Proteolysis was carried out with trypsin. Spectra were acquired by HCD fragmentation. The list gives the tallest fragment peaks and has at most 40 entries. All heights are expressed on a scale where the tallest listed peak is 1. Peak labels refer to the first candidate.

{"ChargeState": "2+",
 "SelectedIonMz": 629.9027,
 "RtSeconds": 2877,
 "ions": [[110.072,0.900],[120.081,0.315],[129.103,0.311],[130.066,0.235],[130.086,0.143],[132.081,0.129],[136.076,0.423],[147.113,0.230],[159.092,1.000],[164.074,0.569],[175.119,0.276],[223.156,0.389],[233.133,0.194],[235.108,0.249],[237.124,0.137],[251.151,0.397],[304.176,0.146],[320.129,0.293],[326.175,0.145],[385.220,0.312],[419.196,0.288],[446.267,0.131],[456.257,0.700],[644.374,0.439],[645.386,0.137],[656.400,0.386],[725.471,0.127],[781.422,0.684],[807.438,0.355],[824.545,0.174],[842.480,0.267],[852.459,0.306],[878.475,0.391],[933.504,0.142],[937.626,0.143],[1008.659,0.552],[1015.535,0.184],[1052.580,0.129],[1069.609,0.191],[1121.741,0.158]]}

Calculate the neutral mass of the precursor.
A neutral mass of 1257.791 Da follows from (m/z − 1.00728) × 2.

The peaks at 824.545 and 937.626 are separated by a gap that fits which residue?
The difference is 113.081, which corresponds to leucine or isoleucine (L/I), residue mass 113.084.

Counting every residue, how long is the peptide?
It has 12 residues.

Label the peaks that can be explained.
175.12 is y1 +R, 725.47 is y7, 824.55 is y8 +V, 937.63 is y9 +I, 1008.66 is y10 +A, 1121.74 is y11 +L, 251.15 is b2 +HL, 304.18 is b3-H2O, 223.16 is a2, 110.07 is immonium H

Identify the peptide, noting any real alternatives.
HLAIVLVGLPAR (confident, 99%)

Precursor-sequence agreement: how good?
Calculated m/z: 629.9033; error: -1.0 ppm.

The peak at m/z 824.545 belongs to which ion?
The peak at m/z 824.545 belongs to y8, i.e. the last 8 residues (VLVGLPAR), charge 1+.

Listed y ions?
y1, y7, y8, y9, y10 and y11.

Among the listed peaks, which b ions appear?
b2.